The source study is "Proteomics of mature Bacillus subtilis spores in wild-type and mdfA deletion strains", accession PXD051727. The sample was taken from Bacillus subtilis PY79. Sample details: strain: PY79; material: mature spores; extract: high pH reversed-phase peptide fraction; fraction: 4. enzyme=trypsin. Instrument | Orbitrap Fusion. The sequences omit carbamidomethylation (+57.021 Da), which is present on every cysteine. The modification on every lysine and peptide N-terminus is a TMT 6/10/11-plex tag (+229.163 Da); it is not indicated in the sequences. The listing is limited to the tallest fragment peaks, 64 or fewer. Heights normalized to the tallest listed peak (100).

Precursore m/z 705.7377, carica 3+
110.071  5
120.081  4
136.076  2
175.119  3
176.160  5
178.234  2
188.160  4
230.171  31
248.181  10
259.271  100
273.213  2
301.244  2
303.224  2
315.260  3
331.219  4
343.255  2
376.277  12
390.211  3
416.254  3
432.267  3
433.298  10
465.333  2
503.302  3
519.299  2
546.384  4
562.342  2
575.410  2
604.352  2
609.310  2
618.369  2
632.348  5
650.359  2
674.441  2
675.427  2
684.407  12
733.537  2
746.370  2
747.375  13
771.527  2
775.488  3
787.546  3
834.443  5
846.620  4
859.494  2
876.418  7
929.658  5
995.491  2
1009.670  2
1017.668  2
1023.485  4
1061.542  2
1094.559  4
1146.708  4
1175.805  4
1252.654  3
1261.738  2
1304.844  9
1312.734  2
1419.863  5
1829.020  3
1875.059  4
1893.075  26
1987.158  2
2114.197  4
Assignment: TTAEN[Deamidated]EFVM[Oxidation]LKK (99%)
PTMs: deamidation on N5 and oxidation on M9; Formula: C86[13C]12H162N17[15N]3O28S; Calculated mass: 2114.1902 Da; Error: +0.5 ppm; Bonds covered: 10 of 11; Order not shown by the fragments: V8-M9
Fragment matches:
110.071  5 <?>
120.081  4 <imm(F)>
136.076  2 <?>
175.119  3 <?>
176.160  5 <?>
178.234  2 <?>
188.160  4 <?>
230.171  31 <tag ion>
248.181  10 <?>
259.271  100 <?>
273.213  2 <?>
301.244  2 <?>
303.224  2 <a1>
315.260  3 <?>
331.219  4 <b1>
343.255  2 <?>
376.277  12 <y1>
390.211  3 <?>
416.254  3 <?>
432.267  3 <b2>
433.298  10 <?>
465.333  2 <?>
503.302  3 <b3>
519.299  2 <?>
546.384  4 <?>
562.342  2 <?>
575.410  2 <?>
604.352  2 <a4>
609.310  2 <?>
618.369  2 <?>
632.348  5 <b4>
650.359  2 <?>
674.441  2 <?>
675.427  2 <?>
684.407  12 <p-CH4SO+++>
733.537  2 <y2>
746.370  2 <?>
747.375  13 <b5>
771.527  2 <?>
775.488  3 <?>
787.546  3 <?>
834.443  5 <?>
846.620  4 <y3>
859.494  2 <?>
876.418  7 <b6>
929.658  5 <y4-CH4SO>
995.491  2 <a7>
1009.670  2 <?>
1017.668  2 <?>
1023.485  4 <b7>
1061.542  2 <?>
1094.559  4 <?>
1146.708  4 <?>
1175.805  4 <?>
1252.654  3 <?>
1261.738  2 <?>
1304.844  9 <y7-CH4SO>
1312.734  2 <?>
1419.863  5 <y8-CH4SO>
1829.020  3 <?>
1875.059  4 <?>
1893.075  26 <?>
1987.158  2 <?>
2114.197  4 <?>